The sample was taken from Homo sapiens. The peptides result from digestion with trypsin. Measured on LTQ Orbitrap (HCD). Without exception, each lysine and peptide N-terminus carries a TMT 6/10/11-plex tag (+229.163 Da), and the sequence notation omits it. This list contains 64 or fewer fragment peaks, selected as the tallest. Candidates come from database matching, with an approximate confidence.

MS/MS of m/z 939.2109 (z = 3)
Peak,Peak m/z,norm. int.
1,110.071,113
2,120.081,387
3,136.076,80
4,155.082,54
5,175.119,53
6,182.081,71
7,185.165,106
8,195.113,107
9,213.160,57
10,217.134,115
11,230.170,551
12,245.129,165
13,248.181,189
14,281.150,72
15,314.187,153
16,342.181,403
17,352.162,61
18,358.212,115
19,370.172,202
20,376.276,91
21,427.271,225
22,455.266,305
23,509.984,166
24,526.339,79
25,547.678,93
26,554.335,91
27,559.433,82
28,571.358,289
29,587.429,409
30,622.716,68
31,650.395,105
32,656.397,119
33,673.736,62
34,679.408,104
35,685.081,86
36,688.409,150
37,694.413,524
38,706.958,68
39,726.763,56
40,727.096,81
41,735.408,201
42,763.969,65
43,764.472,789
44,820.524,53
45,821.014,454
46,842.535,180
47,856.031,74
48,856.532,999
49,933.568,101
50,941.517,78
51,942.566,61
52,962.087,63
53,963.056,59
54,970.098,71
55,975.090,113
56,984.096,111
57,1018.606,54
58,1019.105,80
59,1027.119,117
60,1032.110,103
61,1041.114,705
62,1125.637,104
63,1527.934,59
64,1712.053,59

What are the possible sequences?
#1 KPEELKDLAPGTNPPFLVY (almost certain, 99%)

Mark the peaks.
b9++ at 856.53, b7++ at 764.47, b13++ at 1041.11, cleaved tag at 230.17, b8++ at 821.01, b1 at 587.43, int(PPF) at 342.18, immonium F at 120.08, int(PPFL) at 455.27, int(PGTN) at 370.17, y6 at 735.41, int(PF) at 245.13, int(PFL) at 358.21, int(PF-CO) at 217.13, b12-H2O++ at 975.09, b12++ at 984.10, int(PP) at 195.11, int(LV-CO) at 185.17, b13-H2O++ at 1032.11, b11++ at 933.57, int(PPFLV) at 554.34, a1 at 559.43, immonium Y at 136.08, int(PEELKD) at 941.52, y2 at 281.15, y1 at 182.08, b6++ at 706.96, b4 at 942.57, b9 at 1712.05, b7 at 1527.93, int(LV) at 213.16, int(PG) at 155.08

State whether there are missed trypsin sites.
Missed after K6; count 1.

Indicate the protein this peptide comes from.
Chloride intracellular channel protein 2 (CLIC2, O15247), residues 57 to 75.